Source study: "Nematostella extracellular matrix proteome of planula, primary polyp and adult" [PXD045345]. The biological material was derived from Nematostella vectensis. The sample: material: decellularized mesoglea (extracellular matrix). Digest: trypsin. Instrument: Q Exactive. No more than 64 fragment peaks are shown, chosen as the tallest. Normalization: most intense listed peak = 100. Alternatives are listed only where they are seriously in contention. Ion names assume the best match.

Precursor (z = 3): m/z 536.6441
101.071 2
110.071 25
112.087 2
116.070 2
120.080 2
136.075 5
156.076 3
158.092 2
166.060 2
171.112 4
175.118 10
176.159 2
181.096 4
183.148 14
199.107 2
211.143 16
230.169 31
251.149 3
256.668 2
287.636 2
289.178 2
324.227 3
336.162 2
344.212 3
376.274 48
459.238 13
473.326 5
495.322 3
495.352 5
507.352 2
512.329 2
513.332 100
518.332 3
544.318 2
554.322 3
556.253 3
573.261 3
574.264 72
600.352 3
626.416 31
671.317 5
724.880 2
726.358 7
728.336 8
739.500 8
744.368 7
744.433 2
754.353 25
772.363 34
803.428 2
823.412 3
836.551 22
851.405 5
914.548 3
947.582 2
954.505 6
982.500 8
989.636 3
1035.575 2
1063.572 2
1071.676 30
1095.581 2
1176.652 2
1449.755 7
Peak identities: 376.274 = y1 +K[+229.1629], 513.332 = y2 +H, 626.416 = y3 +I, 739.500 = y4 +L, 836.551 = y5 +P, 344.212 = b1 +[+229.1629]-N, 459.238 = b2 +D, 574.264 = b3 +D, 671.317 = b4 +P, 772.363 = b5 +T, 982.500 = b7 +PL, 1095.581 = b8 +I, 495.322 = y2-H2O, 556.253 = b3-H2O, 754.353 = b5-H2O, 851.405 = b6-H2O, 744.368 = a5, 954.505 = a7, 171.112 = PT-CO internal, 181.096 = PT-H2O internal, 183.148 = PL-CO internal, 199.107 = PT internal, 211.143 = PL internal, 251.149 = IH internal, 324.227 = PLI internal, 110.071 = immonium H, 230.169 = tag ion
Best hit: [+229.1629]-NDDPTPLIHK[+229.1629]
How sure: firm
Chemical formula: C66[13C]8H120N16[15N]2O21; Monoisotopic mass: 1606.9085 Da; Precursor error: +1.3 ppm; Bond coverage: 9 of 9; Taxon: Nematostella vectensis